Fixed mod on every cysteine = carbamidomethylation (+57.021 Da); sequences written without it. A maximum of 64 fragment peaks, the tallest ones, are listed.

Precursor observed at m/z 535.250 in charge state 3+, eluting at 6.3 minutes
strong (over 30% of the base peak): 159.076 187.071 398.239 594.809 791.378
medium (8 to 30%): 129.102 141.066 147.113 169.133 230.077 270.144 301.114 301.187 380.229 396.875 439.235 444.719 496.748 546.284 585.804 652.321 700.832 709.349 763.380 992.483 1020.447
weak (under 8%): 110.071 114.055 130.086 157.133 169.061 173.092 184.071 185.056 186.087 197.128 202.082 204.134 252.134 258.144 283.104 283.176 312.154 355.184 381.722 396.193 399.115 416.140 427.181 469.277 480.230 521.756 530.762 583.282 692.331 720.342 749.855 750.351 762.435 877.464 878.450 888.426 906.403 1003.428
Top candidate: DANDPVDDRHAPPGK (0.90)
Elemental formula: C66H102N22O25
Calculated monoisotopic mass: 1602.7386 Da
Share of listed intensity explained: 78%
Bond coverage: 12 of 14
Protein: Pre-mRNA-processing factor 6 (PRPF6, O94906)
Protein's organism: Homo sapiens
Observed mass: 1602.728 Da
Residues the ladder does not order: D1-A2, R9-H10
Annotated peaks: 147.113 y1 | 204.134 y2 | 301.187 y3 | 398.239 y4 | 469.277 y5 | 762.435 y7 | 381.722 y7(2+) | 877.464 y8 | 439.235 y8(2+) | 992.483 y9 | 496.748 y9(2+) | 546.284 y10(2+) | 594.809 y11(2+) | 652.321 y12(2+) | 709.349 y13(2+) | 187.071 b2 | 301.114 b3 | 416.140 b4 | 129.102 y1-18 | 130.086 y1-17 | 283.176 y3-18 | 380.229 y4-18 | 585.804 y11-18(2+) | 700.832 y13-17(2+) | 169.061 b2-18 | 283.104 b3-18 | 399.115 b4-17 | 159.076 a2 | 169.133 internal PV-28 | 186.087 internal AN | 197.128 internal PV | 202.082 internal ND-28 | 230.077 internal ND | 252.134 internal PPG | 312.154 internal DPV | 427.181 internal DPVD | 480.230 internal DRHA | 583.282 internal PVDDR | 720.342 internal PVDDRH | 110.071 Imm-H

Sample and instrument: The analysed material came from Homo sapiens. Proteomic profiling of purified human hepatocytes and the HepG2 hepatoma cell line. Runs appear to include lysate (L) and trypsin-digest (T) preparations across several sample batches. Recorded for this sample: method: Q Exactive, LC-MS/MS. The proteins were cleaved with trypsin. The peptide ions were fragmented by HCD.